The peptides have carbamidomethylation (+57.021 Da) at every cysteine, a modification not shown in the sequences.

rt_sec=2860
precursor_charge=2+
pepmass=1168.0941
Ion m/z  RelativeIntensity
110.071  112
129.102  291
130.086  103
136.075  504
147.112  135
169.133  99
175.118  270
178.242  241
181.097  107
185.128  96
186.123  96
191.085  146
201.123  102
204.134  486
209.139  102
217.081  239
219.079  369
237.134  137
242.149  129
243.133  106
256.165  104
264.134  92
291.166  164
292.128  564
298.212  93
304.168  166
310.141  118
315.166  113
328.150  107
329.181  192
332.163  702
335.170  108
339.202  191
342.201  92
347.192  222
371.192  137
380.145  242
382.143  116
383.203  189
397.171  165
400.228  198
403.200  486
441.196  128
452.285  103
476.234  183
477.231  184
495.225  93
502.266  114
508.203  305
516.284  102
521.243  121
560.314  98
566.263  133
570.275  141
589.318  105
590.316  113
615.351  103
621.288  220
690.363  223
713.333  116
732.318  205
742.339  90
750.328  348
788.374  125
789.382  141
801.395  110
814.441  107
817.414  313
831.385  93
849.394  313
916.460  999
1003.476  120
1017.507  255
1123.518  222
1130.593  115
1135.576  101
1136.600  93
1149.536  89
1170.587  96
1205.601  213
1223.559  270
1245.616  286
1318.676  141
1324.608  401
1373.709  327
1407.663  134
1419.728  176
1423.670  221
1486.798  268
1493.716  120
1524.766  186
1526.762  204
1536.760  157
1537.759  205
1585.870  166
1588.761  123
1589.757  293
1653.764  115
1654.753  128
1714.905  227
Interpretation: SEYQLEVIKDLTPETLEE(me)GK
Match confidence: high
Molecular formula: C103H167N23O38; Share of listed intensity explained: 44%; Backbone bonds with an ion: 17 of 19; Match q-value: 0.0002
Peak identities: 147.112 y1 +K | 204.134 y2 +G | 347.192 y3 +E(me) | 476.234 y4 +E | 589.318 y5 +L | 690.363 y6 +T | 916.460 y8 +PE | 1017.507 y9 +T | 1130.593 y10 +L | 1245.616 y11 +D | 1373.709 y12 +K | 1486.798 y13 +I | 1585.870 y14 +V | 1714.905 y15 +E | 217.081 b2 +SE | 380.145 b3 +Y | 508.203 b4 +Q | 621.288 b5 +L | 750.328 b6 +E | 849.394 b7 +V | 1205.601 b10 +IKD | 1318.676 b11 +L | 1419.728 b12 +T | 129.102 y1-H2O | 130.086 y1-NH3 | 186.123 y2-H2O | 329.181 y3-H2O | 801.395 y7-H2O | 732.318 b6-H2O | 831.385 b7-H2O | 310.141 int(TPE-H2O) | 328.150 int(TPE) | 342.201 int(LEV) | 371.192 int(QLE) | 570.275 int(PETLE) | 713.333 int(PETLEE(me)) | 136.075 imm(Y)

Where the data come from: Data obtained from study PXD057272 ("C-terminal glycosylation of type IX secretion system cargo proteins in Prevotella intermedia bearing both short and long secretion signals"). The sample was taken from Prevotella intermedia ATCC 25611 = DSM 20706. The sample: strain: ATCC 25611; medium: brain-heart infusion and tryptic soy broth with hemin, vitamin K and cysteine; time: 24 h growth. The protein sample was treated with trypsin for digestion. MS instrument: Orbitrap Fusion Lumos.